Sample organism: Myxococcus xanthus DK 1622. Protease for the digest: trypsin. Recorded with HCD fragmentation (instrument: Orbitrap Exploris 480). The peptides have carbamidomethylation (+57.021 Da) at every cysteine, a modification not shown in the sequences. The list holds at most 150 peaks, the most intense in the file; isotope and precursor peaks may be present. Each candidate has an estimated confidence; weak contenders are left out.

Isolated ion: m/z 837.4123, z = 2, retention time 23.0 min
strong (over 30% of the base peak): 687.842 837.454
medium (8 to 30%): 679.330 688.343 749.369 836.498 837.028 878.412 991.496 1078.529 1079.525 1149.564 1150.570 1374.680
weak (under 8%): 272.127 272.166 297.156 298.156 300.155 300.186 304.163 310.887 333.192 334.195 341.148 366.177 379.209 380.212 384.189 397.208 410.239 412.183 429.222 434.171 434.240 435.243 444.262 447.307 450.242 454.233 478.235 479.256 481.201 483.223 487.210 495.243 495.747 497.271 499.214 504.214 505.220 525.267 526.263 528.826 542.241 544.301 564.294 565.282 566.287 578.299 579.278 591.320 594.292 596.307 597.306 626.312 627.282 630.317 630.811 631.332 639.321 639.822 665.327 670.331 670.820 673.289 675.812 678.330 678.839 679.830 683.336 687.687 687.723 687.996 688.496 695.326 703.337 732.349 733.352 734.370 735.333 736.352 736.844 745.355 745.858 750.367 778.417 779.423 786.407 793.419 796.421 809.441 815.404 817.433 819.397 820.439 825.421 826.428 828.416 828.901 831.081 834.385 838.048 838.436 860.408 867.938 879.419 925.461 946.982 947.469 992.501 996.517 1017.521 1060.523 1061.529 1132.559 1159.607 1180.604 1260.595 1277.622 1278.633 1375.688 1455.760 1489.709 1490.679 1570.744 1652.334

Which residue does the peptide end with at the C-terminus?
Arginine (R).

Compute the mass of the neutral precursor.
Mass (neutral) 1672.810 Da, computed as (m/z − 1.00728) × 2.

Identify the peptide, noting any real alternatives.
LADPQASLEANNAFGR
Probability correct: 99%

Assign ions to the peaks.
- 687.842: y13++
- 1078.529: y10+
- 688.343: y13++ isotope
- 1149.564: y11+
- 878.412: y8+
- 749.369: y7+
- 991.496: y9+
- 1150.570: y11+ isotope
- 1079.525: y10+ isotope
- 679.330: y13-NH3++
- 1374.680: y13+
- 297.156: int(PQA)
- 596.307: b6+
- 879.419: y8+ isotope
- 300.155: b3+
- 992.501: y9+ isotope
- 678.330: y6+
- 412.183: int(ADPQ)
- 1277.622: y12+
- 679.830: y13-NH3++ isotope
- 750.367: y7+ isotope
- 1375.688: y13+ isotope
- 525.267: b5+
- 745.355: y14++
- 341.148: int(DPQ)
- 683.336: b7+
- 379.209: y3+
- 450.242: y4+
- 745.858: y14++ isotope
- 597.306: b6+ isotope
- 564.294: y5+
- 796.421: b8+
- 384.189: int(PQAS)
- 566.287: y11-H2O++
- 497.271: a5+
- 1489.709: y14+
- 1278.633: y12+ isotope
- 732.349: y7-NH3+
- 630.317: y12-H2O++
- 626.312: int(PQASLE)
- 665.327: b7-H2O+
- 736.844: y14-NH3++
- 736.352: y14-H2O++
- 1260.595: y12-NH3+
- 925.461: b9+
- 828.416: p-H2O++
- 639.321: y12++
- 860.408: y8-H2O+
- 828.901: p-NH3++
- 1060.523: y10-H2O+
- 733.352: y7-NH3+ isotope
- 778.417: b8-H2O+
- 639.822: y12++ isotope
- 397.208: b4+
- 779.423: b8-H2O+ isotope
- 578.299: b6-H2O+
- 579.278: b6-NH3+
- 380.212: y3+ isotope

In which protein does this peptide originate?
Lipoprotein (MXAN_1162, Q1DD51), residues 1191 to 1206.

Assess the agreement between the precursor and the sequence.
Calc. m/z 837.4157, error -4.1 ppm.